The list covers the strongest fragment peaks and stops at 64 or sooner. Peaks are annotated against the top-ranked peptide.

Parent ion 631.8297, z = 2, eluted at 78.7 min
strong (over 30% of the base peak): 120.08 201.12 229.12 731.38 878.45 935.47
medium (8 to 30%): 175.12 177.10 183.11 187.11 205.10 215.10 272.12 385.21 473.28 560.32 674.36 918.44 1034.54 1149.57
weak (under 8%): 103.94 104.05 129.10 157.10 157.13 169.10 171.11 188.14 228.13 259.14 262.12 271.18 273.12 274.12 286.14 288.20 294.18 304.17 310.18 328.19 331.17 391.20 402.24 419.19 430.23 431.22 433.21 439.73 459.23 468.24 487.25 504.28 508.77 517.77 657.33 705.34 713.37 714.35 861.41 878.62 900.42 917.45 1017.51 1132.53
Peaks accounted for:
ion	m/z
y1 +R	175.12
y2 +L	288.20
y3 +N	402.24
y4 +A	473.28
y5 +S	560.32
y6 +N	674.36
y7 +G	731.38
y8 +F	878.45
y8^2	439.73
y9 +G	935.47
y9^2	468.24
y10 +V	1034.54
y10^2	517.77
y11 +D	1149.57
b2 +ID	229.12
b3 +V	328.19
b4 +G	385.21
b9	861.41
y2-NH3	271.18
y6-NH3	657.33
y7-H2O	713.37
y7-NH3	714.35
y8-NH3^2	431.22
y9-NH3	918.44
y9-H2O^2	459.23
y10-NH3	1017.51
y10-H2O^2	508.77
b3-H2O	310.18
a2	201.12
int VG-CO	129.10
int VG	157.10
int GF-CO	177.10
int DV-CO	187.11
int GF	205.10
int DV	215.10
int NL	228.13
int GFG	262.12
int DVG	272.12
int VGF	304.17
int DVGF	419.19
imm. F	120.08
Best match: IDVGFGNSANLR [firm]
Mods: none | Molecular formula: C54H87N17O18 | Calculated mass: 1261.6415 Da | Matched intensity: 90% | Backbone bonds with an ion: 11 of 11 | Neutral mass: 1261.645 Da

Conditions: Material from Chlamydomonas reinhardtii was analysed. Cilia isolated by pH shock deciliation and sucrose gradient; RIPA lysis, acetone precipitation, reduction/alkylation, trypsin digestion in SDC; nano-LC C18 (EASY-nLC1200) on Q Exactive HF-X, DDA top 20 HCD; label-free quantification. Conditions of this sample: strain: 21gr (CC-1690, mt+); genotype: wild type; material: cilia. The sample was digested using trypsin. Fragmentation mode: HCD.